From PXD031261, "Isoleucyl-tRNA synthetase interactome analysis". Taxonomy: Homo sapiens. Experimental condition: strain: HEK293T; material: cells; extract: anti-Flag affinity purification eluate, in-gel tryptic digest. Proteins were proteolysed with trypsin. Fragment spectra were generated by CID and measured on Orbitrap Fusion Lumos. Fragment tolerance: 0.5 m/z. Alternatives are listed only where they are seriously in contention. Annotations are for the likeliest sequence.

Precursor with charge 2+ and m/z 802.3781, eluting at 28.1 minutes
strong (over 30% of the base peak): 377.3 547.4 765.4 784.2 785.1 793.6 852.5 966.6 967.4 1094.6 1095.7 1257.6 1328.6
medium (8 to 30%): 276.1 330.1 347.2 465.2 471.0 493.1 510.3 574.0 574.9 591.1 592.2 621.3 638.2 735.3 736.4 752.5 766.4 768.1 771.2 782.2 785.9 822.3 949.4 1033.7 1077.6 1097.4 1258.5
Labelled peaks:
- y(3) +TTR, 377.3
- y(5) +GL, 547.4
- y(6) +W(+31.99), 765.4
- y(7) +S, 852.5
- y(8) +N, 966.6
- y(9) +Q, 1094.6
- y(10) +Y, 1257.6
- y(11) +A, 1328.6
- b(3) +QFA, 347.2
- b(4) +Y, 510.3
- b(5) +Q, 638.2
- b(6) +N, 752.5
- y(8)-NH3, 949.4
- y(9)-NH3, 1077.6
- b(3)-NH3, 330.1
- b(4)-NH3, 493.1
- b(5)-NH3, 621.3
- b(6)-NH3, 735.3
- b(7)-NH3, 822.3
- b(9)-NH3, 1097.4
- y(2) or b(2), 276.1
- parent-H2O²⁺, 793.6
- y(8) iso1, 967.4
- y(9) iso1, 1095.7
- y(10) iso1, 1258.5
Sequence: QFAYQNSW(+31.99)GLTTR (confidence 90%)
Modifications: dioxidation on W8; Elemental formula: C71H102N20O23; Precursor mass error: -0.6 ppm; Matched intensity: 69%; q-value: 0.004; Protein match: Bifunctional glutamate/proline--tRNA ligase (EPRS1, P07814); Location: 1266-1278; Taxon: Homo sapiens; Order not fixed by the main ion series: Q1-F2, G9-L10, T11-R13